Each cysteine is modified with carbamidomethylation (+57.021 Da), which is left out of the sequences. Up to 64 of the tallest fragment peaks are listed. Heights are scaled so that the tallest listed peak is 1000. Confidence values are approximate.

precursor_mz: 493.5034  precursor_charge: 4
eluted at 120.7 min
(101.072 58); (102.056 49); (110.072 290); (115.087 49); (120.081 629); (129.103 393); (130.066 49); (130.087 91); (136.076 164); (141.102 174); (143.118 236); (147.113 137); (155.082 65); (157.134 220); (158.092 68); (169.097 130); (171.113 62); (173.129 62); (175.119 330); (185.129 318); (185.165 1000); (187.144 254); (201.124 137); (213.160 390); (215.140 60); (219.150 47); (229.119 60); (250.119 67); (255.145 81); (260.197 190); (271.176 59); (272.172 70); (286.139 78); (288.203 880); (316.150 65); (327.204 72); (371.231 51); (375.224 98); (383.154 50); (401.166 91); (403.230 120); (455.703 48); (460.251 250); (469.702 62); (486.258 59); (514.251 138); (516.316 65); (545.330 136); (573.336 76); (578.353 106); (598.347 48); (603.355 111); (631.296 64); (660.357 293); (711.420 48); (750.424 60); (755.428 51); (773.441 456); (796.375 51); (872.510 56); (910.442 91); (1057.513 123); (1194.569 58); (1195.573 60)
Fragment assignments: 288.203 y2 | 120.081 immonium F | 175.119 y1 | 185.129 b2 | 110.072 immonium H | 157.134 a2 | 1057.513 y8 | 403.230 y3 | 603.355 y5 | 910.442 y7 | 158.092 y1-NH3 | 316.150 int. SID | 516.316 y4 | 631.296 int. PATSHH | 1195.573 y9+i | 750.424 y6 | 271.176 y2-NH3 | 1194.569 y9
Rank 1: IAVPATSHHFCFSIDLR
Estimated confidence: high, 99%
Next best: n/a
Monoisotopic mass: 1969.9833 Da; Explained intensity: 36%; Organism: Homo sapiens; Measured neutral mass: 1969.984 Da

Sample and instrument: Origin (species): Homo sapiens. Experimental condition: material: peripheral blood mononuclear cells; treatment: inflammatory stimulation; extract: nuclear proteins; method: Q Exactive LC-MS/MS. For digestion, trypsin was used. Fragmentation by HCD.